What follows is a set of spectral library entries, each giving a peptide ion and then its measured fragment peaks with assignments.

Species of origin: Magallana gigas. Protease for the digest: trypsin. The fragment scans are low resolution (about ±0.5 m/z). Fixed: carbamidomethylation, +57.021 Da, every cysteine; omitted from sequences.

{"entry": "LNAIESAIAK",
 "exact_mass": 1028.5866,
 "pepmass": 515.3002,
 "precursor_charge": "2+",
 "peak_list": {"183.07": 3.8, "185.14": 3.9, "211.07": [3.5, "b2-NH3"], "218.16": [3.6, "y2"], "228.17": [25.9, "b2"], "299.22": [25.1, "b3"], "300.23": 3.3, "367.29": 17.1, "384.31": [9.6, "a4 or y4-H2O"], "393.18": 3.3, "395.28": [12.1, "b4-NH3"], "402.15": 4.3, "412.30": [15.2, "b4"], "441.29": 4.5, "443.29": 10.4, "458.60": 4.8, "462.16": 100.0, "480.94": 5.7, "485.38": 4.2, "488.70": 6.0, "489.33": [15.5, "y5"], "490.26": [4.3, "y5+i"], "493.58": 4.6, "494.47": 4.2, "496.64": 5.2, "497.61": 17.9, "498.26": 17.8, "499.45": 4.9, "501.88": 4.8, "503.23": 42.1, "503.98": 11.9, "506.37": [66.0, "p-H2O^2"], "507.34": 7.2, "508.66": 12.4, "533.27": 3.7, "541.32": [5.3, "b5"], "545.45": 8.4, "573.24": 3.2, "579.39": 3.6, "594.57": 3.6, "618.33": [75.6, "y6"], "619.34": [21.9, "y6+i"], "624.64": 4.5, "629.61": 3.9, "634.50": 3.3, "643.98": 13.2, "644.94": 4.4, "651.92": 3.2, "664.46": 4.6, "672.54": 4.1, "680.48": 76.0, "681.36": 8.3, "692.57": 26.9, "693.58": 9.0, "721.02": 4.1, "722.01": 6.2, "731.39": [37.5, "y7"], "732.41": [13.1, "y7+i"], "798.45": 3.7, "799.49": 5.9, "802.43": [64.8, "y8"], "803.41": [21.5, "y8+i"], "812.54": [3.9, "b8"], "916.59": [5.3, "y9"]}}
Posterior probability: 99%

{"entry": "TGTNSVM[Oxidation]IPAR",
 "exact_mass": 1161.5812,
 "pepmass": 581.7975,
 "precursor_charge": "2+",
 "peak_list": {"260.28": 2.3, "317.29": 2.3, "335.29": 2.5, "343.30": [15.7, "y3"], "367.27": 9.8, "368.27": 2.8, "417.28": 3.7, "430.62": 2.6, "445.29": 2.4, "456.30": [5.0, "y4"], "471.84": 2.2, "481.31": 2.8, "484.29": 3.6, "493.67": 5.0, "494.45": 4.3, "502.92": 6.5, "507.04": 2.4, "508.05": 2.2, "518.26": 4.1, "521.26": 2.4, "524.21": 4.2, "525.22": 3.0, "528.59": 7.8, "529.30": 4.9, "537.24": 5.7, "538.13": 3.3, "542.24": [6.9, "b6-H2O"], "543.34": 3.6, "545.44": 3.7, "546.36": 4.1, "549.95": 3.7, "550.93": 6.3, "555.13": 3.0, "559.01": 2.2, "560.41": 4.8, "563.52": 30.0, "564.32": 20.9, "565.28": 3.0, "567.70": 3.7, "568.49": 3.2, "569.66": 5.0, "570.42": 2.4, "572.15": 20.8, "572.95": [100.0, "p-H2O^2"], "573.76": 8.4, "603.37": [10.6, "y5"], "604.33": [2.3, "y5+i"], "619.09": 2.6, "620.08": 3.6, "679.32": [3.0, "a7"], "702.39": [8.0, "y6"], "703.33": [3.4, "y6+i"], "737.48": 6.6, "750.54": 3.3, "751.49": 8.5, "760.56": 6.8, "789.42": [4.8, "y7"], "802.43": [5.3, "b8-H2O"], "803.36": 3.3, "820.34": [5.6, "b8"], "821.40": [2.7, "b8+i"], "859.50": 2.7, "903.41": [4.8, "y8"], "960.49": [3.7, "a10"]}}
Posterior probability: 99%

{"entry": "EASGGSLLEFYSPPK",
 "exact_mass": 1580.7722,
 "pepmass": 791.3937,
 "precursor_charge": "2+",
 "peak_list": {"341.29": [59.5, "y3"], "428.33": [29.7, "y4"], "453.37": 10.4, "471.32": [9.8, "b6-H2O"], "477.33": 11.7, "546.72": 15.4, "566.30": 16.9, "584.27": [17.7, "b7-H2O"], "591.38": [24.9, "y5"], "602.40": [12.3, "b7"], "606.34": 25.5, "646.40": 9.1, "653.09": 9.6, "661.81": 30.0, "674.40": 20.6, "682.43": 10.5, "684.28": 10.7, "691.49": [39.6, "y13^2"], "697.38": [28.5, "b8-H2O"], "705.44": 18.6, "714.46": 10.1, "715.38": [12.6, "b8"], "716.54": 9.4, "726.69": 9.2, "729.37": 9.1, "731.46": 12.5, "738.41": [41.6, "y6"], "739.44": [12.5, "y6+i"], "746.40": 10.7, "747.34": 13.4, "755.53": 9.2, "759.80": 10.4, "763.53": 10.6, "764.55": 13.0, "769.12": 19.6, "773.26": 100.0, "774.13": 58.2, "779.69": 15.3, "781.81": 33.2, "782.57": [56.1, "p-H2O^2"], "826.43": [18.3, "b9-H2O"], "844.39": [11.2, "b9"], "852.41": 38.2, "867.48": [62.5, "y7"], "868.46": [22.9, "y7+i"], "960.49": 10.5, "973.44": [17.0, "b10-H2O"], "980.48": [58.0, "y8"], "981.52": [39.5, "y8+i"], "995.25": 12.7, "1057.13": 13.4, "1092.61": 15.1, "1093.62": [26.6, "y9"], "1094.66": [9.6, "y9+i"], "1095.51": 18.3, "1136.45": 12.5, "1154.48": [16.7, "b11"], "1180.64": [13.8, "y10"], "1209.57": 37.4, "1223.58": [28.2, "b12-H2O"], "1224.62": [15.1, "b12-H2O+i"], "1241.57": [38.6, "b12"], "1242.62": [28.2, "b12+i"], "1322.64": 25.1}}
Posterior probability: 99%

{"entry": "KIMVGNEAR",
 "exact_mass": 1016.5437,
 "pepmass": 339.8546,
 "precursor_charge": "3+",
 "peak_list": {"129.19": 5.6, "175.13": [8.1, "y1"], "187.17": [10.0, "b3^2"], "215.20": 14.2, "216.30": 10.9, "217.15": 6.9, "219.12": 8.5, "222.79": 7.4, "227.22": 4.7, "236.63": 13.4, "242.23": [5.5, "b2"], "245.23": [26.0, "y4^2"], "246.23": [27.8, "y2"], "247.17": 19.8, "256.26": [8.3, "b5-H2O^2"], "265.17": [40.0, "b5^2"], "272.29": 4.6, "273.79": [19.1, "y5^2"], "298.27": 4.4, "299.36": 5.1, "301.30": 4.9, "308.46": 4.9, "314.59": 11.9, "316.51": 6.1, "321.42": 15.2, "322.36": [28.5, "b6^2"], "323.37": 18.6, "324.76": 6.4, "325.40": 4.5, "328.24": 61.5, "330.55": 100.0, "331.43": 23.8, "333.37": 29.3, "334.12": [36.2, "p-H2O^3"], "362.43": 4.3, "363.32": 4.6, "373.23": [38.5, "b3"], "375.26": [20.6, "y3"], "378.44": 6.0, "386.79": [41.5, "b7^2"], "388.58": 9.2, "400.03": 8.5, "402.39": 64.6, "403.35": 9.3, "407.34": 4.4, "413.78": 8.7, "432.24": 31.9, "436.49": 4.2, "444.41": 4.3, "451.46": 5.3, "452.87": 42.7, "457.91": 14.0, "460.19": 6.0, "461.38": 9.3, "462.33": 10.7, "463.29": 7.8, "472.31": [32.7, "b4"], "473.35": [4.9, "b4+i"], "489.29": [8.9, "y4"], "511.27": [5.6, "b5-H2O"], "529.28": [36.8, "b5"], "530.23": [4.6, "b5+i"], "546.29": [5.9, "y5"], "564.31": 6.2}}
Posterior probability: 99%